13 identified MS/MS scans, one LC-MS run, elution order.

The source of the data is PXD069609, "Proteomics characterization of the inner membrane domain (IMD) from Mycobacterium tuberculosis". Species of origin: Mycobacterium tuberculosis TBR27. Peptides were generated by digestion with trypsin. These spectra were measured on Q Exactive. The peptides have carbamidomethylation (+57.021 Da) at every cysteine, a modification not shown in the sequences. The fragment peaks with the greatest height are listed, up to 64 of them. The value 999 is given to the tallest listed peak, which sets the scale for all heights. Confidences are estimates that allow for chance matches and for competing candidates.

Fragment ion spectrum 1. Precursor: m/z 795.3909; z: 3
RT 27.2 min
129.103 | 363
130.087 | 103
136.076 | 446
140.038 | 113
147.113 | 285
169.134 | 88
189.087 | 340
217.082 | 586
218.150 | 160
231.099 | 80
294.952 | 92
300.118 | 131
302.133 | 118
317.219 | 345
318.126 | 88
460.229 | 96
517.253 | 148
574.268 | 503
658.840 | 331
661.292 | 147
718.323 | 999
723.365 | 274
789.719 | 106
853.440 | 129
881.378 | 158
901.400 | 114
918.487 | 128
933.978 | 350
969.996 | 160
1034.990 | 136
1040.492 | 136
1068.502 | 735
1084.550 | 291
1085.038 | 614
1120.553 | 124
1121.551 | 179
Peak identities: 1068.50 = b10, 1085.04 = y20^2 isotope, 217.08 = b2, 574.27 = b11-H2O^2, 129.10 = y1-H2O, 933.98 = y17^2, 317.22 = y3, 189.09 = a2, 658.84 = y12^2, 1084.55 = y20^2, 147.11 = y1, 723.37 = y20^3, 218.15 = y2, 517.25 = y9^2, 1040.49 = a10, 300.12 = b3-H2O, 918.49 = y8, 1120.55 = y10, 302.13 = TEA internal, 789.72 = p-NH3^3, 130.09 = y1-NH3, 318.13 = b3, 231.10 = ET internal
Putative peptide: SETEAPREPAPVSDEKQTDVAK - good, 90%
Mods: none
Monoisotopic mass: 2383.1503 Da
Precursor mass error: +0.2 ppm
Measured neutral mass: 2383.151 Da

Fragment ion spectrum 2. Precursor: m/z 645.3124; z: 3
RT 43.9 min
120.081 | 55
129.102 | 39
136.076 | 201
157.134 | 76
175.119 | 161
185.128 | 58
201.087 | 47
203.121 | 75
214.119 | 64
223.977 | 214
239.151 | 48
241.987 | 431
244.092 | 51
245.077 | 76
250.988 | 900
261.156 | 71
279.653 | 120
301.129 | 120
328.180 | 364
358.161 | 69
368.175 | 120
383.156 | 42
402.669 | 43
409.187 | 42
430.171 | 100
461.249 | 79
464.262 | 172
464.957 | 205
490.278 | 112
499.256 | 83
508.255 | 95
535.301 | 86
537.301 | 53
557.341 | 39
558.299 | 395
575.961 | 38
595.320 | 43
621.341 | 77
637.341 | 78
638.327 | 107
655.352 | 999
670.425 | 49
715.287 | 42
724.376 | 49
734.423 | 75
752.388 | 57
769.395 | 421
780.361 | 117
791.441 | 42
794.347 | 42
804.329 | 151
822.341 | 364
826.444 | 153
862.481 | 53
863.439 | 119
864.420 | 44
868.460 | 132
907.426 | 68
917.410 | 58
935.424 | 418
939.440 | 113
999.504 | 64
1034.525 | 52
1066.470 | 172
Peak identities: 655.35 = y6, 769.40 = y7, 935.42 = b8, 558.30 = y5, 328.18 = y6^2, 822.34 = b7, 136.08 = immonium Y, 1066.47 = b9, 175.12 = y1, 804.33 = b7-H2O, 868.46 = y8, 301.13 = b2, 279.65 = y5^2, 638.33 = y6-NH3, 430.17 = b3, 461.25 = y4, 637.34 = y6-H2O, 157.13 = AI-CO internal, 907.43 = a8, 999.50 = y9, 214.12 = VN internal, 185.13 = AI internal, 917.41 = b8-H2O, 402.67 = b7-H2O^2, 794.35 = a7
Putative peptide: YHEYGTAIMVNPPGTQR - firm, 99%
Mods: none
Monoisotopic mass: 1932.9152 Da
Precursor mass error: +0.1 ppm
Measured neutral mass: 1932.915 Da

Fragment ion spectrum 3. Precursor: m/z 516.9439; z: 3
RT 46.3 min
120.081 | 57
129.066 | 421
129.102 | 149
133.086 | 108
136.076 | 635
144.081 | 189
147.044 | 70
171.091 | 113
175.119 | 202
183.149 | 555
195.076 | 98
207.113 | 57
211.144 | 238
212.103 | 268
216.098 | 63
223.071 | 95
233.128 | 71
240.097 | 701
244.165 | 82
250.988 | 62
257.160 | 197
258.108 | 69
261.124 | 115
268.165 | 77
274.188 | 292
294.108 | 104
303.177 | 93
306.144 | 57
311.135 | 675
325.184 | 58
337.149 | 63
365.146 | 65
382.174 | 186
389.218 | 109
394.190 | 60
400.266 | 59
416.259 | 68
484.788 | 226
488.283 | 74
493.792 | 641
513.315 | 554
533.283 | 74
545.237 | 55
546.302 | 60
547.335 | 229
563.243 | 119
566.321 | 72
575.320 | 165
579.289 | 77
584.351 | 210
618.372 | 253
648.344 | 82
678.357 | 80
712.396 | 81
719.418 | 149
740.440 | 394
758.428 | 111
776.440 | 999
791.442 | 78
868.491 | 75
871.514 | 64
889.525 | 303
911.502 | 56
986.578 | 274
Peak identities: 776.44 = y7, 240.10 = b2-H2O, 311.14 = b3-H2O, 493.79 = y9^2, 136.08 = immonium Y, 183.15 = PL-CO internal, 889.53 = y8, 986.58 = y9, 618.37 = y5, 211.14 = PL internal, 547.34 = y4, 484.79 = y9-H2O^2, 382.17 = b4-H2O, 575.32 = y10^2, 719.42 = y6, 129.10 = y1-H2O, 563.24 = b5, 261.12 = YP internal, 758.43 = y7-H2O, 244.17 = y2, 268.17 = PLG internal, 566.32 = y10-H2O^2, 233.13 = YP-CO internal, 258.11 = b2, 871.51 = y8-H2O, 400.27 = y3, 120.08 = immonium F, 306.14 = AAY internal, 545.24 = b5-H2O
Putative peptide: EQAAYPLGTAFRPK - firm, 99%
Mods: none
Monoisotopic mass: 1547.8096 Da
Precursor mass error: +0.2 ppm
Measured neutral mass: 1547.810 Da

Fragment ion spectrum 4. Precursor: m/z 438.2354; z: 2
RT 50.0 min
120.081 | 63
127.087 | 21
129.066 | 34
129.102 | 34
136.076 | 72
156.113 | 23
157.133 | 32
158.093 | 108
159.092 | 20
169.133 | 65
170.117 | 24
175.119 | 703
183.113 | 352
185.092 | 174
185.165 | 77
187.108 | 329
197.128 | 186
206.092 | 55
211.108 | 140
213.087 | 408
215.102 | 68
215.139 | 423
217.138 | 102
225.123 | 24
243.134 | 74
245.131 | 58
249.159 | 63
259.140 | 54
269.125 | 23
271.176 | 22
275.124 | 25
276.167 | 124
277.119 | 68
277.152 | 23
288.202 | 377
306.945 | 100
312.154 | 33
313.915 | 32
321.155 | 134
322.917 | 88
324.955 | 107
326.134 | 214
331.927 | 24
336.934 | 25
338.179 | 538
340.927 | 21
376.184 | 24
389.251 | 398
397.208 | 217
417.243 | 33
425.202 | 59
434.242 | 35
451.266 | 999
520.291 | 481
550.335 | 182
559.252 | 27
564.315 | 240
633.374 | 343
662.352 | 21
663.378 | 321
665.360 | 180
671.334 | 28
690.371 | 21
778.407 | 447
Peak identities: 451.27 = y3, 175.12 = y1, 338.18 = y2, 183.11 = a2, 187.11 = VD-CO internal, 397.21 = a4, 326.13 = b3, 550.34 = y4, 665.36 = y5, 211.11 = b2, 321.16 = y2-NH3, 158.09 = y1-NH3, 136.08 = immonium Y, 215.10 = VD internal, 249.16 = IY-CO internal, 425.20 = b4, 434.24 = y3-NH3, 277.15 = IY internal
Putative peptide: (pyro)-QVDVIYR - firm, 99%
Mods: cyclisation to pyroglutamate on the N-terminus
Monoisotopic mass: 874.4549 Da
Precursor mass error: +1.6 ppm
Measured neutral mass: 874.456 Da

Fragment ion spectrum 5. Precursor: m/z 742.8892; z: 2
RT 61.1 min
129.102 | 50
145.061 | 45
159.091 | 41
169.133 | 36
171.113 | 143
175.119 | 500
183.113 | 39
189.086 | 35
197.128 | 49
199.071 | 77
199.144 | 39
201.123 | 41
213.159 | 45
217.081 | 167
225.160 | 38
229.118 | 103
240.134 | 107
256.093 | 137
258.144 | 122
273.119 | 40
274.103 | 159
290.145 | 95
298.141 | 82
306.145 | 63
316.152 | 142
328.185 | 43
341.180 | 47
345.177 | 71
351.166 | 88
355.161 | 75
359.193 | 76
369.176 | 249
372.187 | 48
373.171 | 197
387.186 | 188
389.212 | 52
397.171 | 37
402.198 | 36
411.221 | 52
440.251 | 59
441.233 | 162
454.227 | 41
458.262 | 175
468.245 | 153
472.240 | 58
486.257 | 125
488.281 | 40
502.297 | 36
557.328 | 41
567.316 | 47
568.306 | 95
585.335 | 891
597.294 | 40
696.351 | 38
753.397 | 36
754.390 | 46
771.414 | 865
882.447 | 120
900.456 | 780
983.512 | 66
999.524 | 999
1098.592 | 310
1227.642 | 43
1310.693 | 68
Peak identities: 999.52 = y8, 771.41 = y6, 175.12 = y1, 1098.59 = y9, 369.18 = b4-H2O, 373.17 = GSEV internal, 387.19 = b4, 458.26 = a5, 217.08 = SE internal, 274.10 = GSE internal, 468.25 = b5-H2O, 171.11 = b2, 316.15 = SEV internal, 256.09 = GSE-H2O internal, 486.26 = b5, 258.14 = b3, 240.13 = b3-H2O, 229.12 = EV internal, 568.31 = y5-NH3, 290.15 = y2, 298.14 = SEV-H2O internal, 199.07 = SE-H2O internal, 359.19 = a4, 389.21 = y3, 411.22 = PVVD internal, 197.13 = PV internal, 372.19 = y3-NH3, 567.32 = b6-H2O, 754.39 = y6-NH3, 145.06 = GS internal, 328.19 = EVV internal, 1227.64 = y10, 201.12 = EV-CO internal, 159.09 = immonium W, 488.28 = y4, 273.12 = y2-NH3, 199.14 = VV internal, 696.35 = b7-H2O, 753.40 = y6-H2O, 169.13 = PV-CO internal, 189.09 = SE-CO internal
Putative peptide: LGSEVVEWPVVDR - firm, 99%
Mods: none
Monoisotopic mass: 1483.7671 Da
Precursor mass error: -2.2 ppm
Measured neutral mass: 1483.764 Da

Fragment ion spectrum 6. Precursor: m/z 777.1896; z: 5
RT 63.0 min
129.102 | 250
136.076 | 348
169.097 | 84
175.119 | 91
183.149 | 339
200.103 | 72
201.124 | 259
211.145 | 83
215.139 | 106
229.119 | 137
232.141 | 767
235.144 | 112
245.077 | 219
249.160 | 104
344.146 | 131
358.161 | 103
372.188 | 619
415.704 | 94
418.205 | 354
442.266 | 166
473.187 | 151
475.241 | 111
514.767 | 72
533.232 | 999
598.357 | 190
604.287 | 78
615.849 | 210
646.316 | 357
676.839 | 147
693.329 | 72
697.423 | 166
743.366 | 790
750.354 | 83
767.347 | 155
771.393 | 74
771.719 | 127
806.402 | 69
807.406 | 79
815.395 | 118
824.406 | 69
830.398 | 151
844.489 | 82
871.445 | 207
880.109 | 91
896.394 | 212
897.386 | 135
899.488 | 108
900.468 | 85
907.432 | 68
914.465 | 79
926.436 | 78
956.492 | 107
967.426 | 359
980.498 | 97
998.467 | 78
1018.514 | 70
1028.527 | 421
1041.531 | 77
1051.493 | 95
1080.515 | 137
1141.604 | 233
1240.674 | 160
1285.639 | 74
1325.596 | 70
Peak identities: 533.23 = y5, 743.37 = y7, 232.14 = y2, 372.19 = y7^2, 1028.53 = b10, 646.32 = y6, 418.21 = y4, 136.08 = immonium Y, 201.12 = ID-CO internal, 1141.60 = b11, 245.08 = DE internal, 598.36 = b6, 442.27 = b4, 697.42 = b7, 1240.67 = b12, 830.40 = y8, 229.12 = ID internal, 1080.52 = b20-NH3^2, 899.49 = b9, 956.49 = b26^3, 215.14 = LT internal, 358.16 = DEI internal, 415.70 = y8^2, 175.12 = y1, 211.15 = b2-NH3, 926.44 = y9-H2O, 200.10 = AQ internal, 514.77 = b10^2
Putative peptide: KVVDGVVSDEIVYLTADEEDRHVVAQANSPIDADGR - good, 90%
Mods: none
Monoisotopic mass: 3880.9079 Da
Precursor mass error: +1.0 ppm
Measured neutral mass: 3880.912 Da

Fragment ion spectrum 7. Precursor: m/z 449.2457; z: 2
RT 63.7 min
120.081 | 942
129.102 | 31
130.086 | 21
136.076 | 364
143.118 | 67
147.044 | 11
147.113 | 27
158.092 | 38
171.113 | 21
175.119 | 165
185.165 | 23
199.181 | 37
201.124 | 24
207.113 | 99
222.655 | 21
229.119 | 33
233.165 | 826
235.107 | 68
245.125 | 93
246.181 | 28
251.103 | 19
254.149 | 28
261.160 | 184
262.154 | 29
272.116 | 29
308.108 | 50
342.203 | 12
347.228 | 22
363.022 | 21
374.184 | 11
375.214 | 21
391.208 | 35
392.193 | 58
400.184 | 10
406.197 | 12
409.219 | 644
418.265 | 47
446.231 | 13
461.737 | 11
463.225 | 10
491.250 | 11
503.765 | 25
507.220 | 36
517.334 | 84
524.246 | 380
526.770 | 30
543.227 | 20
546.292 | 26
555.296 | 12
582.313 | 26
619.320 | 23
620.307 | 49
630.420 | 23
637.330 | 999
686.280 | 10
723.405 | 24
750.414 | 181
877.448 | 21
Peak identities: 637.33 = y5, 120.08 = immonium F, 233.17 = a2, 409.22 = y3, 524.25 = y4, 261.16 = b2, 750.41 = y6, 175.12 = y1, 207.11 = FS-CO internal, 245.13 = y2-NH3, 235.11 = FS internal, 392.19 = y3-NH3, 620.31 = y5-NH3, 158.09 = y1-NH3, 507.22 = y4-NH3, 391.21 = y3-H2O, 229.12 = LD internal, 262.15 = y2, 201.12 = LD-CO internal, 619.32 = y5-H2O, 342.20 = LLD internal, 463.23 = LDFS internal
Putative peptide: FLLDFSR - firm, 99%
Mods: none
Monoisotopic mass: 896.4756 Da
Precursor mass error: +1.4 ppm
Measured neutral mass: 896.477 Da

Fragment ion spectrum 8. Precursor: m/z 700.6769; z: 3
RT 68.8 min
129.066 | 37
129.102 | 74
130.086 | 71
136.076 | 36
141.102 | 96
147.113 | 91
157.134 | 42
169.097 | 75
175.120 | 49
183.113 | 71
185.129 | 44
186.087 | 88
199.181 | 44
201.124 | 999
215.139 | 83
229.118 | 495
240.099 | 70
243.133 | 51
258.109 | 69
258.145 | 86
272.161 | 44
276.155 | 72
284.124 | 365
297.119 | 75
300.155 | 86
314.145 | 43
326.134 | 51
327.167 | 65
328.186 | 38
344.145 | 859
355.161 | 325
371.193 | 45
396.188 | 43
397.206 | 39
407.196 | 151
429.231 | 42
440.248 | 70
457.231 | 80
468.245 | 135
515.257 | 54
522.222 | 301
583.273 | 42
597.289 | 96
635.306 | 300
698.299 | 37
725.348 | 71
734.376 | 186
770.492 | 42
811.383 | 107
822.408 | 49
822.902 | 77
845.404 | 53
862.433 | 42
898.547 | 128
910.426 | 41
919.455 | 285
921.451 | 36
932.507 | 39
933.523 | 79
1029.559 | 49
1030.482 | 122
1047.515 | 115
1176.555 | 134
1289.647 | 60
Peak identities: 201.12 = a2, 344.15 = b3, 229.12 = b2, 284.12 = PAD internal, 355.16 = PADA internal, 522.22 = y4, 635.31 = y5, 919.46 = y8, 734.38 = y6, 407.20 = y3, 468.25 = PADAL internal, 1176.56 = y10, 1030.48 = y9-NH3, 1047.52 = y9, 811.38 = b8, 141.10 = PA-CO internal, 597.29 = PADALE internal, 147.11 = y1, 186.09 = QG internal, 258.15 = y2-H2O, 300.16 = DAL internal, 215.14 = LE-CO internal, 457.23 = b4, 822.90 = y15^2 isotope, 169.10 = PA internal, 129.10 = y1-H2O, 276.16 = y2, 130.09 = y1-NH3, 240.10 = EQ-H2O internal, 258.11 = EQ internal, 1289.65 = y11, 515.26 = y9-H2O^2, 845.40 = y7-NH3, 326.13 = b3-H2O, 243.13 = LE internal, 822.41 = y15^2, 371.19 = LEQ internal, 185.13 = AL internal, 314.15 = QGQ internal, 429.23 = a4, 862.43 = y7, 157.13 = AL-CO internal, 397.21 = DLPA internal, 328.19 = VID internal
Putative peptide: DLDLPADALEQGQVIDMEK - firm, 99%
Mods: none
Monoisotopic mass: 2099.0093 Da
Precursor mass error: -0.2 ppm
Measured neutral mass: 2099.009 Da

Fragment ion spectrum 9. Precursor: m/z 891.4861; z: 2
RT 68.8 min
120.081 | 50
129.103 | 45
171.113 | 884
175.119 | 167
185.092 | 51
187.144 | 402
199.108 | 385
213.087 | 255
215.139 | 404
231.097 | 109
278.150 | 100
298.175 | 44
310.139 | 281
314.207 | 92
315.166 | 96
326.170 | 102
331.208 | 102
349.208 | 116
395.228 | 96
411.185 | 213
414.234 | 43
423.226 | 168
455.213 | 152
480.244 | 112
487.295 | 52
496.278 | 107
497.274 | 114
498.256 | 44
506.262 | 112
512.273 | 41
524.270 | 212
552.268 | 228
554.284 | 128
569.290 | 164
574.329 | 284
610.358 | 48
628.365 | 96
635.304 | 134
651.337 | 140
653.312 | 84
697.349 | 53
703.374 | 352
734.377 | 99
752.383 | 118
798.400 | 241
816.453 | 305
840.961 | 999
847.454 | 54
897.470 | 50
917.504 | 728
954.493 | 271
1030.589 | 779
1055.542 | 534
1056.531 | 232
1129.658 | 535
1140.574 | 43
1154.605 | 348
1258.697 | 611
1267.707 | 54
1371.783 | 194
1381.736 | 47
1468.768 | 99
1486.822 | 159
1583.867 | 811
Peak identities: 840.96 = y16^2, 171.11 = a2, 1583.87 = y15, 1030.59 = y10, 917.50 = y9, 1258.70 = y12, 1129.66 = y11, 199.11 = b2, 703.37 = y7, 816.45 = y8, 574.33 = y6, 310.14 = PPD internal, 213.09 = PD internal, 552.27 = PPDIE internal, 411.19 = b4, 524.27 = b5, 1371.78 = y13, 423.23 = PPDI internal, 175.12 = y1, 1486.82 = y14, 455.21 = PDIE internal, 651.34 = PPDIEV internal, 635.30 = b6-H2O, 554.28 = PDIEV internal, 752.38 = b7, 506.26 = b5-H2O, 496.28 = a5, 326.17 = PDI internal, 331.21 = y3, 278.15 = b3-H2O, 734.38 = b7-H2O, 653.31 = b6, 847.45 = b8-H2O, 487.30 = y5, 185.09 = PD-CO internal
Putative peptide: TPPDIEVLTLESGVGVR - firm, 99%
Mods: none
Monoisotopic mass: 1780.9571 Da
Precursor mass error: +0.3 ppm
Measured neutral mass: 1780.958 Da
Further peaks fit a co-eluting peptide: TLVSNLVTGVTQGYTTK [z=2] - 215.14 = b2, 314.21 = b3, 349.21 = y3, 512.27 = y4, 569.29 = y5, 628.37 = b6, 697.35 = y6, 798.40 = y7, 897.47 = y8, 954.49 = y9, 1055.54 = y10, 1154.61 = y11, 1381.74 = y13, 1468.77 = y14

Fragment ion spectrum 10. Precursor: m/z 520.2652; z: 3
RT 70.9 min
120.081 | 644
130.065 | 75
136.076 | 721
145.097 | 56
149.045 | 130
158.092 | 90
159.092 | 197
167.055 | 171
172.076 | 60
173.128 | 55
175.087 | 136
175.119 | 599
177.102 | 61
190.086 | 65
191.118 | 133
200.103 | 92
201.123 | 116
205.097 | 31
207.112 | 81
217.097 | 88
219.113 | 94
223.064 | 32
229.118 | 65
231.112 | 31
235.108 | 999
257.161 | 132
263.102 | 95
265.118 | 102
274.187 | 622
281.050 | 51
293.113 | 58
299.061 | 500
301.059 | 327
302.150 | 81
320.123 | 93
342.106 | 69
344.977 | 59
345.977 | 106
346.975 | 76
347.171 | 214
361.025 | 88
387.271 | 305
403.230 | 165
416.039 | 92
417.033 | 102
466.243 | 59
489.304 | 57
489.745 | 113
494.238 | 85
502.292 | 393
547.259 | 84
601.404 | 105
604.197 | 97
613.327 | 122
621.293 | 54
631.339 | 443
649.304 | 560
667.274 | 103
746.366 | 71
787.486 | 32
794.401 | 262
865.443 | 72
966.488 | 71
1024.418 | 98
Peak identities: 235.11 = AY internal, 136.08 = immonium Y, 120.08 = immonium F, 274.19 = y2, 175.12 = y1, 631.34 = y5, 502.29 = y4, 387.27 = y3, 794.40 = y6, 347.17 = b3, 191.12 = a2, 257.16 = y2-NH3, 613.33 = y5-H2O, 201.12 = VT internal, 265.12 = YE-CO internal, 219.11 = b2, 200.10 = AQ internal, 158.09 = y1-NH3, 494.24 = b4, 207.11 = AY-CO internal, 865.44 = y7, 966.49 = y8, 229.12 = DI internal, 466.24 = a4, 293.11 = YE internal, 173.13 = VT-CO internal
Putative peptide: FAQFVTAYEDIVR - good, 90%
Mods: none
Monoisotopic mass: 1557.7827 Da
Precursor mass error: -5.7 ppm
Measured neutral mass: 1557.774 Da

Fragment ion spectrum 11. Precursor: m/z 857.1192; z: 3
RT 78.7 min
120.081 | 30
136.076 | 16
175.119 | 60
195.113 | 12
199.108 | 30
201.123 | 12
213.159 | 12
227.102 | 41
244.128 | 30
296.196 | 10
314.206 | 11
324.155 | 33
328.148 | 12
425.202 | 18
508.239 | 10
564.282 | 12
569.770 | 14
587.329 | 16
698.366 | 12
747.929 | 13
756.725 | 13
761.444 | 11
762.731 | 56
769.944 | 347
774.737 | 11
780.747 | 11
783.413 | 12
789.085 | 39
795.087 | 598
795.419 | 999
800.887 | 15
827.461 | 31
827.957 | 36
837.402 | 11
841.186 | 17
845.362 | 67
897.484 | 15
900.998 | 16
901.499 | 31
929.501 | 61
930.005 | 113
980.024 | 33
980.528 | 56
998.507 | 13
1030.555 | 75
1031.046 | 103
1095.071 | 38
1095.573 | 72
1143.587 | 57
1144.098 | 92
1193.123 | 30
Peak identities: 795.42 = y23^3 isotope, 795.09 = y23^3, 769.94 = y15^2, 930.01 = y18^2 isotope, 1031.05 = y20^2 isotope, 1144.10 = y22^2 isotope, 1030.56 = y20^2, 1095.57 = y21^2 isotope, 929.50 = y18^2, 175.12 = y1, 1143.59 = y22^2, 980.53 = y19^2 isotope, 762.73 = y22^3, 1095.07 = y21^2, 827.96 = y16^2 isotope, 980.02 = y19^2, 324.16 = PPE internal, 827.46 = y16^2, 901.50 = y17^2 isotope, 120.08 = immonium F, 425.20 = PPET internal, 587.33 = y5, 901.00 = y17^2, 897.48 = y9-NH3, 998.51 = y10-NH3, 328.15 = PET internal, 314.21 = LTV internal, 761.44 = y15-NH3^2, 296.20 = LTV-H2O internal
Putative peptide: SVPPETTGFDPLTVLTGGGRPMALR - good, 90%
Mods: none
Monoisotopic mass: 2568.3370 Da
Precursor mass error: -0.5 ppm
Measured neutral mass: 2568.336 Da

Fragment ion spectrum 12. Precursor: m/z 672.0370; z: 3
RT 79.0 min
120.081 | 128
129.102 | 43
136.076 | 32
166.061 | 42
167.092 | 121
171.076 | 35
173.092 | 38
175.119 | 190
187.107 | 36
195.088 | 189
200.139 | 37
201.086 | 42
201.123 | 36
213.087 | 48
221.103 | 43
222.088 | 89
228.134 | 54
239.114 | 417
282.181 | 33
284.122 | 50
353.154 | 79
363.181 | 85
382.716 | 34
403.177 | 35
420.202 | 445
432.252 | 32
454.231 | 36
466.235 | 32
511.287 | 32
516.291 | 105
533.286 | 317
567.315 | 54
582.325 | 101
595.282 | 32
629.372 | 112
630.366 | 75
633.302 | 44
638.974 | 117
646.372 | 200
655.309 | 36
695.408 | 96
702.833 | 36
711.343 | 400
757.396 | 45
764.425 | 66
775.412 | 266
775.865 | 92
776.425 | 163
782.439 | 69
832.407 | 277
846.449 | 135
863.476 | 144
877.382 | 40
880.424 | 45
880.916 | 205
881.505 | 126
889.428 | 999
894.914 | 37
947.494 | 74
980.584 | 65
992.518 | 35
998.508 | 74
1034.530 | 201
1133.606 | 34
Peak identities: 420.20 = y4, 533.29 = y5, 775.41 = y7, 1034.53 = y10, 646.37 = y6, 175.12 = y1, 776.43 = y7 isotope, 846.45 = y8, 881.51 = b9, 582.33 = b6, 695.41 = b7, 363.18 = y3, 947.49 = y9, 782.44 = b8, 764.43 = b8-H2O, 980.58 = b10, 228.13 = IGG internal, 284.12 = b3-NH3, 757.40 = y7-H2O, 403.18 = y4-NH3, 382.72 = b8-H2O^2, 1133.61 = y11, 282.18 = PLA internal, 432.25 = b9-H2O^2, 511.29 = b5
Putative peptide: KDGPLAISVVSTAELIGGMR - firm, 99%
Mods: none
Monoisotopic mass: 2013.0929 Da
Precursor mass error: -1.8 ppm
Measured neutral mass: 2013.089 Da

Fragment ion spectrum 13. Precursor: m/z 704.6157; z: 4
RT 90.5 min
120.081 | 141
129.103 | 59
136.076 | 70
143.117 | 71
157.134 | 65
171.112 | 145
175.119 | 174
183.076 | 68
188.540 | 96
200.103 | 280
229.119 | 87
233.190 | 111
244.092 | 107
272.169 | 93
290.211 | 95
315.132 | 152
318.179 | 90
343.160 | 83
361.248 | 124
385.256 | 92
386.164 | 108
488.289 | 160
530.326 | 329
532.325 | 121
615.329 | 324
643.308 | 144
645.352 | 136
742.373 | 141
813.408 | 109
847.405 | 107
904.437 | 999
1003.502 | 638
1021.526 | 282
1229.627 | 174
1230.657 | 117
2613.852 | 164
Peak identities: 904.44 = y8, 1003.50 = y9, 530.33 = y4, 615.33 = b13^2, 200.10 = AAG internal, 1229.63 = b13, 175.12 = y1, 488.29 = b5, 315.13 = AGAD internal, 171.11 = b2, 742.37 = y6-H2O, 120.08 = immonium F, 645.35 = y5, 244.09 = GAD internal, 847.41 = y7, 318.18 = AVF internal, 229.12 = DL internal, 343.16 = GADV internal, 143.12 = a2
Putative peptide: VAVFAVGEKADAAVAAGADVVGSDDLIER - good, 90%
Mods: none
Monoisotopic mass: 2814.4400 Da
Precursor mass error: -2.2 ppm
Measured neutral mass: 2814.434 Da